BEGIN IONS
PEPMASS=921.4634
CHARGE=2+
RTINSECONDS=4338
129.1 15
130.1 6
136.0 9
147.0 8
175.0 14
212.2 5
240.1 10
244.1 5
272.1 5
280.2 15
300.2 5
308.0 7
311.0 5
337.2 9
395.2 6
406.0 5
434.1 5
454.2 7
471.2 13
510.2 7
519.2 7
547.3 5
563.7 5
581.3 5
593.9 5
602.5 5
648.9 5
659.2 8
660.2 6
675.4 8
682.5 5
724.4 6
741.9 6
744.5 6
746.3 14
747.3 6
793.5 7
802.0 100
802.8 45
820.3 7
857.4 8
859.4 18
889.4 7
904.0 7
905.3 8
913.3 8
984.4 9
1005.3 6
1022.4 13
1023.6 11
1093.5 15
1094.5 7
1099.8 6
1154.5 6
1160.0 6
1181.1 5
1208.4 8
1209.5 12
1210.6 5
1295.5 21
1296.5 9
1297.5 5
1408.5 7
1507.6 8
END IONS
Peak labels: 175.0 -> y1 +R | 471.2 -> y4 +PAK | 659.2 -> y6 +GM | 746.3 -> y7 +S | 859.4 -> y8 +L | 1022.4 -> y9 +Y | 1093.5 -> y10 +A | 1208.4 -> y11 +D | 1295.5 -> y12 +S | 1408.5 -> y13 +L | 802.0 -> y15^2+ +PP | 240.1 -> b2 +(-17.03)-QQ | 337.2 -> b3 +P | 434.1 -> b4 +P | 820.3 -> b8 | 454.2 -> y4-NH3 | 406.0 -> a4 | 519.2 -> a5 | 857.4 -> y16-H2O^2+ or y16-NH3^2+ | 913.3 -> parent-NH3^2+ | 136.0 -> imm Y | 747.3 -> y7 M+1 | 1094.5 -> y10 M+1 | 1296.5 -> y12 M+1
What it could be:
- (-17.03)-QQPPLSDAYLSGMPAKR (prob. 99%)
Modifications: cyclisation to pyroglutamate on the N-terminus | Elemental formula: C81H128N22O25S | Monoisotopic mass: 1840.9142 Da | Precursor error: -1.0 ppm | Matched intensity: 51% | Observed mass: 1840.912 Da | Order taken from the database: Q1-Q2, G12-M13, P14-K16

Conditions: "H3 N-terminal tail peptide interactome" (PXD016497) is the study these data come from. Organism(s): Xenopus laevis. The sample: material: egg extract; extract: biotinylated H3.3 N-terminal tail peptide pull-down, streptavidin beads. The protease used was trypsin. Acquisition: HCD on Orbitrap Fusion. Fragments were measured at unit resolution, so match them within 0.5 m/z.